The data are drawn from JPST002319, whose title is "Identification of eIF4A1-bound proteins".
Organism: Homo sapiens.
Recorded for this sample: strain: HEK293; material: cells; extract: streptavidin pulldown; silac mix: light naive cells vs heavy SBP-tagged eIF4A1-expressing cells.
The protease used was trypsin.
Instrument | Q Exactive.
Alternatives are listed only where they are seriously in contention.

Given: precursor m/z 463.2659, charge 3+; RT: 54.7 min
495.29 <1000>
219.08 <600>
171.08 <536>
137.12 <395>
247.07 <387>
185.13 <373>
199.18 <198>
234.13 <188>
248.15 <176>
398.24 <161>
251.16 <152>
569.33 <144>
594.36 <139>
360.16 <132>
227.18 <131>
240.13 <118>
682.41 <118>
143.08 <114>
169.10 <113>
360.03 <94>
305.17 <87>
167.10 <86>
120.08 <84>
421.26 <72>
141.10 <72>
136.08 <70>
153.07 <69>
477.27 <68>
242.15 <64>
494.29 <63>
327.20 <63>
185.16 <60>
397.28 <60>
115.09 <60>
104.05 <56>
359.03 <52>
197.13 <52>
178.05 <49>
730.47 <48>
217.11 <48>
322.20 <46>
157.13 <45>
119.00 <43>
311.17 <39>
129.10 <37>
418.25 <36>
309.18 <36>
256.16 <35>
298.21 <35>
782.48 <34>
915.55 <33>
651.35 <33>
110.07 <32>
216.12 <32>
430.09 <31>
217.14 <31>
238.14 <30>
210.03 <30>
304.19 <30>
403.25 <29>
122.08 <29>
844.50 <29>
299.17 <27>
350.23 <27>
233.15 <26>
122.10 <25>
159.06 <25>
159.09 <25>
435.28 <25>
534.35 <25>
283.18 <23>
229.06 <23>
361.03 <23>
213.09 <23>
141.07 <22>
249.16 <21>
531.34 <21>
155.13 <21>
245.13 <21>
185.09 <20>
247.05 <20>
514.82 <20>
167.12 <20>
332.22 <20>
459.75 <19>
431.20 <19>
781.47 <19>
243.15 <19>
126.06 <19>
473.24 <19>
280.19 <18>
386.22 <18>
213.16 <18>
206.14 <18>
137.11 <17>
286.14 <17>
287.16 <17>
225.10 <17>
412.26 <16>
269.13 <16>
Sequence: DMLLANK[Label:13C(6)15N(2)]VPAAAR[Label:13C(6)15N(4)]
Est. probability: 99%
Close rivals: n/a
Molecular formula: C47[13C]12H104N12[15N]6O17S | Monoisotopic mass: 1386.7772 Da | Mass error: -1.0 ppm | Intensity explained: 58% | Cleavages seen: 11 of 12 | Residues whose order the peaks leave open: D1-M2
Fragment matches:
185.13,y1
256.16,y2
327.20,y3
398.24,y4
495.29,y5
248.15,y5^2+
594.36,y6
730.47,y7
844.50,y8
915.55,y9
514.82,y10^2+
247.07,b2
360.16,b3
473.24,b4
167.12,y1-H2O
229.06,b2-H2O
219.08,a2
115.09,int. AA-CO
141.10,int. PA-CO
143.08,int. AA
169.10,int. PA
197.13,int. VP
199.18,int. LL-CO
217.14,int. ML-CO
227.18,int. LL
240.13,int. PAA
245.13,int. ML
251.16,int. NK[Label:13C(6)15N(2)]
298.21,int. LLA
299.17,int. LAN
311.17,int. PAAA
322.20,int. ANK[Label:13C(6)15N(2)]
350.23,int. NK[Label:13C(6)15N(2)]V
412.26,int. LLAN
421.26,int. ANK[Label:13C(6)15N(2)]V
435.28,int. LANK[Label:13C(6)15N(2)]
104.05,immonium M